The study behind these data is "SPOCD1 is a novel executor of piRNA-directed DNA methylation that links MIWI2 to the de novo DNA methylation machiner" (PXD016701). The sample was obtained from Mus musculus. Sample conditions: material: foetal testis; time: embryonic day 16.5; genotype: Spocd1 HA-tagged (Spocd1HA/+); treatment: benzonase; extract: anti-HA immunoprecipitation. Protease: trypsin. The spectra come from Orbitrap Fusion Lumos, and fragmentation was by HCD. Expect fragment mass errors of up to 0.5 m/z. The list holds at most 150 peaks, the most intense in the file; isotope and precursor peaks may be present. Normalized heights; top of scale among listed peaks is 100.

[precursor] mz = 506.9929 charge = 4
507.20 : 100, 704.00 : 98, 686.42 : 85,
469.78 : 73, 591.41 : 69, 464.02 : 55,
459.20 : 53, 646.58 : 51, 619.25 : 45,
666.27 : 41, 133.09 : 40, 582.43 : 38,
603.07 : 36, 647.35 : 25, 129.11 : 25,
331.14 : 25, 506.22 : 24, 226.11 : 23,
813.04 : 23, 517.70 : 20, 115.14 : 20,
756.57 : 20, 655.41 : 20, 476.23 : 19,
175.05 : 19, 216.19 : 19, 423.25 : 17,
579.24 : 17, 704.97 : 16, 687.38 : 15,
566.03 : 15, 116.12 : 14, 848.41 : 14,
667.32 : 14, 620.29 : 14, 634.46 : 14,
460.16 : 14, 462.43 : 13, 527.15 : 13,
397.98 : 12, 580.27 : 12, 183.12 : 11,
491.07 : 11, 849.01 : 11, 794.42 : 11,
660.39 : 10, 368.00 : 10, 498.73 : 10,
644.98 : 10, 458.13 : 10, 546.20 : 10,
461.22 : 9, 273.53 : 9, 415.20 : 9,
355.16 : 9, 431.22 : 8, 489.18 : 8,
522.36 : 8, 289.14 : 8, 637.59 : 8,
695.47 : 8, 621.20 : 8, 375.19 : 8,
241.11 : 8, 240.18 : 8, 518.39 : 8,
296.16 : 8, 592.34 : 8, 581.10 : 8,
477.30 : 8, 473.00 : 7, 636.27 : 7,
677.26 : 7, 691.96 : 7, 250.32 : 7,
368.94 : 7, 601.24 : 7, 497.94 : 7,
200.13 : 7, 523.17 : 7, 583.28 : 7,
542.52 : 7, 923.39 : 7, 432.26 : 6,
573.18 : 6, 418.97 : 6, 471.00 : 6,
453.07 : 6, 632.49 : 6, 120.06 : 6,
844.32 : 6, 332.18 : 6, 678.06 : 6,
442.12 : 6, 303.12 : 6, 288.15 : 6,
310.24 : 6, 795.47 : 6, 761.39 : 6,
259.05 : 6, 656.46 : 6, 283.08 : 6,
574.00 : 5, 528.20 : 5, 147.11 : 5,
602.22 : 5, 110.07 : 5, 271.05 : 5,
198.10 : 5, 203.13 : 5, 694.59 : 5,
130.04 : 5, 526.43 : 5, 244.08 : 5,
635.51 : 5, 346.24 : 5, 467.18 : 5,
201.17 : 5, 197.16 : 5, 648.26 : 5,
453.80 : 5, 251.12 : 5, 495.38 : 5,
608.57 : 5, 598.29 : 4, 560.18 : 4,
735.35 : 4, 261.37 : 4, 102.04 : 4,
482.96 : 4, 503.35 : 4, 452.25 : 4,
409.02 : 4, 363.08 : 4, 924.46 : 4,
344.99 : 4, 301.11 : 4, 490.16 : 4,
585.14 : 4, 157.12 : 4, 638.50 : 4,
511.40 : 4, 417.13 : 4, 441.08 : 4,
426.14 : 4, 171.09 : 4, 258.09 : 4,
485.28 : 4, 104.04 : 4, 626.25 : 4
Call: KC(+57.02)GIC(+57.02)PQEEEKSGFSLR, probability 0.99
Modified residues: carbamidomethylation on C2 and carbamidomethylation on C5 | Calculated mass: 2023.9455 Da | Error: -1.5 ppm | Cleavages seen: 13 of 16 | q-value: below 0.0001 | Protein: SPOC domain-containing protein 1 (Spocd1, B1ASB6) | Residues: 106-122 | Species: Mus musculus | Neutral mass: 2023.942 Da | Stretches of unproven order: K1-C2, G3-I4
Peak assignments:
imm. F	120.06
y1	175.05
y2	288.15
b2	289.14
y3	375.19
b4	459.20
b4 M+1	460.16
y8²⁺	462.43
y12³⁺	469.78
y4	522.36
y5	579.24
y10²⁺	591.41
b5	619.25
b5 M+1	620.29
y11²⁺	655.41
y6	666.27
y6 M+1	667.32
y12²⁺	704.00
y7	794.42
y7 M+1	795.47
b7	844.32
y8	923.39
y8 M+1	924.46